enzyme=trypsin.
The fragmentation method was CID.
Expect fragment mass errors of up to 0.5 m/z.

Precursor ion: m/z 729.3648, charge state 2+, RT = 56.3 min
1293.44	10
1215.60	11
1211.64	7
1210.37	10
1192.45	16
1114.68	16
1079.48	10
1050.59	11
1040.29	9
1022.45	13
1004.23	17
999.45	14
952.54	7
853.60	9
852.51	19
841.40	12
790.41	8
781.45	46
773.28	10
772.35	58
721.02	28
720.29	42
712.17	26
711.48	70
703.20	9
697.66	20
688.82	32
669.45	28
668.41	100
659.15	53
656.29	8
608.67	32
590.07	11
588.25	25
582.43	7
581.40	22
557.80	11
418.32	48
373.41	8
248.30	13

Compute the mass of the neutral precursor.
1456.715 Da, found by subtracting 1.00728 from the m/z and multiplying the difference by 2.

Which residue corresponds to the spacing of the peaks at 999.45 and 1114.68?
It works out to 115.23, which fits aspartate (D) (residue mass 115.03).

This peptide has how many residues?
Residues: 13.

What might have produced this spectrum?
ELTDM[Oxidation]ALSYGLTK, very strong

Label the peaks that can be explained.
- 248.30: y2
- 418.32: y4
- 557.80: y10^2+
- 581.40: y5
- 582.43: y5 iso1
- 588.25: b5-H2O
- 608.67: y11^2+
- 668.41: y6
- 669.45: y6 iso1
- 720.29: p-H2O^2+
- 772.35: b7-H2O
- 773.28: b7-H2O iso1
- 781.45: y7
- 790.41: b7
- 852.51: y8
- 853.60: y8 iso1
- 999.45: y9
- 1022.45: b9-H2O
- 1079.48: b10-H2O
- 1114.68: y10
- 1215.60: y11

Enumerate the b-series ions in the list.
b7.

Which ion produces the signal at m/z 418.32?
At m/z 418.32: y4, corresponding to the last 4 residues (GLTK), charge 1+.